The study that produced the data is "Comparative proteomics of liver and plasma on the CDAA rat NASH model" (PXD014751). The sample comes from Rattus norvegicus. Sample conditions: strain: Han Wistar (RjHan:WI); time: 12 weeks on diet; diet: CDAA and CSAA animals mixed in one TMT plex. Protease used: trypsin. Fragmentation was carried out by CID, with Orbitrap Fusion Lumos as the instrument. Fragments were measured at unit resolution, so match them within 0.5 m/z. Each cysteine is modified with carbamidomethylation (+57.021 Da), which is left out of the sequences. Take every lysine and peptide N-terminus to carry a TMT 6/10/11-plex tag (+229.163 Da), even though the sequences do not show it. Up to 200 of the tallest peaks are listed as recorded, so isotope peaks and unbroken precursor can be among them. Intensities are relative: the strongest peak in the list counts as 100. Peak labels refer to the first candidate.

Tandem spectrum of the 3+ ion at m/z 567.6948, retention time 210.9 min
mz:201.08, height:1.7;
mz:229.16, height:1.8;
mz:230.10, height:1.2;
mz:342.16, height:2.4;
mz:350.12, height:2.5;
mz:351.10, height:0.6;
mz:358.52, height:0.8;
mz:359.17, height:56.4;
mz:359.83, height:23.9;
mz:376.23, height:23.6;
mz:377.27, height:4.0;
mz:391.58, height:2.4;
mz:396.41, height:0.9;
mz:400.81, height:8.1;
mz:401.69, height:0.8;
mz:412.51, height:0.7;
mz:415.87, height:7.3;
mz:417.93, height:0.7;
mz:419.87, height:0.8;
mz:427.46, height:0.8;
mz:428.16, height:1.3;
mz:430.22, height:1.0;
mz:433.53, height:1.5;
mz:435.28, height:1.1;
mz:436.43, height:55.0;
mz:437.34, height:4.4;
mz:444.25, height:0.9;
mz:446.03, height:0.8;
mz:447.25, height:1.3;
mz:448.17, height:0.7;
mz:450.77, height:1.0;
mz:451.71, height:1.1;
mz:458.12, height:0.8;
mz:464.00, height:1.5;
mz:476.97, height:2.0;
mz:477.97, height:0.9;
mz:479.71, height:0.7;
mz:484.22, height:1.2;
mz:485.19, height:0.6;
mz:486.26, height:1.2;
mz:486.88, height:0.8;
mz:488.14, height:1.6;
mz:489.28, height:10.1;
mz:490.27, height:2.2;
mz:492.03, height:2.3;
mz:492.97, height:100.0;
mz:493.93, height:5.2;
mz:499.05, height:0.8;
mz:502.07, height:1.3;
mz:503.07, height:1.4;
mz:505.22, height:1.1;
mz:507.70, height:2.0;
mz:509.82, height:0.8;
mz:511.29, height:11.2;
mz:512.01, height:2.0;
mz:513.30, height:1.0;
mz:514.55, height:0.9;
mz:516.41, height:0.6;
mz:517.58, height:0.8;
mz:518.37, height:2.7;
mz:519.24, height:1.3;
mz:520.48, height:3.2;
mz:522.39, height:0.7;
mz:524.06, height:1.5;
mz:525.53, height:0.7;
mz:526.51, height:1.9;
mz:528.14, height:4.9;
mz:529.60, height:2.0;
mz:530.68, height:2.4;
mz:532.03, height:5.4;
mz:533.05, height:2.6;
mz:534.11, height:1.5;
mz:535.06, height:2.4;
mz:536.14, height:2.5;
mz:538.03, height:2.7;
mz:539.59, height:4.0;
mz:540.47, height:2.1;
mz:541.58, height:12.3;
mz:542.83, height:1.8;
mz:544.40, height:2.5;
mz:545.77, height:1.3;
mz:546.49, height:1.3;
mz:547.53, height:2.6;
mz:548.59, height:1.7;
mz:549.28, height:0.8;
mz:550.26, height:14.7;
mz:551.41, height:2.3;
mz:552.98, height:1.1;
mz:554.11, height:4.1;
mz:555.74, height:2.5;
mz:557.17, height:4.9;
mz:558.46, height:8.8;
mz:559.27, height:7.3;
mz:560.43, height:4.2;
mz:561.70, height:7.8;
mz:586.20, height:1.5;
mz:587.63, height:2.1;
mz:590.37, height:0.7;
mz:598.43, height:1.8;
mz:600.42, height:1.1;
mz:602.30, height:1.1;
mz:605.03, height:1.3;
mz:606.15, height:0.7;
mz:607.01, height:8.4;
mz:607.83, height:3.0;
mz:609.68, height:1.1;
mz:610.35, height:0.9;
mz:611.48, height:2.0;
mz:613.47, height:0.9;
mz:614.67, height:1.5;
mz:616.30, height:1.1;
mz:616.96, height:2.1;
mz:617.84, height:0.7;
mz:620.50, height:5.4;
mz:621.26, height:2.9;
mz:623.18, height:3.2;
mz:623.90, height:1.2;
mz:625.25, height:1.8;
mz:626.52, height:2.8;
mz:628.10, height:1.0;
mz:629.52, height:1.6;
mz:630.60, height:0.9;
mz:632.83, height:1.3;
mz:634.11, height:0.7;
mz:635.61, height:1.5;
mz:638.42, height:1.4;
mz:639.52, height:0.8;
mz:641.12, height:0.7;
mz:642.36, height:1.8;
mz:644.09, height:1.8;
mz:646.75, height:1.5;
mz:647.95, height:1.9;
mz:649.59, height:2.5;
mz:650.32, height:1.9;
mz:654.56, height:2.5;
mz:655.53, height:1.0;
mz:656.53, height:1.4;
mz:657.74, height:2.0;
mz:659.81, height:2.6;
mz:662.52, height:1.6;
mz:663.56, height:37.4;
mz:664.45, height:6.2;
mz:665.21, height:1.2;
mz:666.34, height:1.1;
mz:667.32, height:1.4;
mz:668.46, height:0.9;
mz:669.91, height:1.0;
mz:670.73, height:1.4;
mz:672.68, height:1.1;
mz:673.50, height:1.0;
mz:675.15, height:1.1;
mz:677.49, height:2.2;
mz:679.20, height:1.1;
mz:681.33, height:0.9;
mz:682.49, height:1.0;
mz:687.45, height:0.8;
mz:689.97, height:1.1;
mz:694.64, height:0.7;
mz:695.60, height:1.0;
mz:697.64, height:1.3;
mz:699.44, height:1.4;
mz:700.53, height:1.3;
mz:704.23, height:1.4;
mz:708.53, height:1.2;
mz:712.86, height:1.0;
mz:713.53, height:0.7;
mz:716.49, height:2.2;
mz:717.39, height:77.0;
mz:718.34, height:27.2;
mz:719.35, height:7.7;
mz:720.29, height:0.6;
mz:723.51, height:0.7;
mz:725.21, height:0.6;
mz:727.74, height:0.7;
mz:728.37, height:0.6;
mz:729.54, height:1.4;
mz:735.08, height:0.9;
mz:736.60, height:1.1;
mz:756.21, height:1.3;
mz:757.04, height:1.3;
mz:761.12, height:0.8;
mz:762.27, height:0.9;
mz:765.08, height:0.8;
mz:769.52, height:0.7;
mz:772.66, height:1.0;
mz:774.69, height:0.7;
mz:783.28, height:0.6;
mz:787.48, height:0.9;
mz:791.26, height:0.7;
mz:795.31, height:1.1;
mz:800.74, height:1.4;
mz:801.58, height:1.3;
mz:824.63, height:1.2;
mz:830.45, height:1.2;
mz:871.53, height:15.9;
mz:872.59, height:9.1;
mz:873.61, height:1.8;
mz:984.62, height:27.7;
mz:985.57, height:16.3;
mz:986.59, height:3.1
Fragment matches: 376.23 is y1 +K, 489.28 is y2 +L, 620.50 is y3 +M, 717.39 is y4 +P, 359.17 is y4^2+, 400.81 is b6^2+, 871.53 is b7 +A, 436.43 is b7^2+, 984.62 is b8 +L, 492.97 is b8^2+, 541.58 is b9^2+ +P, 607.01 is b10^2+ +M, 663.56 is b11^2+ +L, 377.27 is y1 13C, 490.27 is y2 13C, 718.34 is y4 13C, 872.59 is b7 13C, 985.57 is b8 13C
Likeliest peptide: VVLSTAALPMLK, probability 0.99
Chemical formula: C73[13C]8H143N15[15N]2O19S
Theoretical neutral mass: 1700.0676 Da
Precursor error: -2.9 ppm
Backbone bonds with an ion: 6 of 11
Stretches of unproven order: V1-A6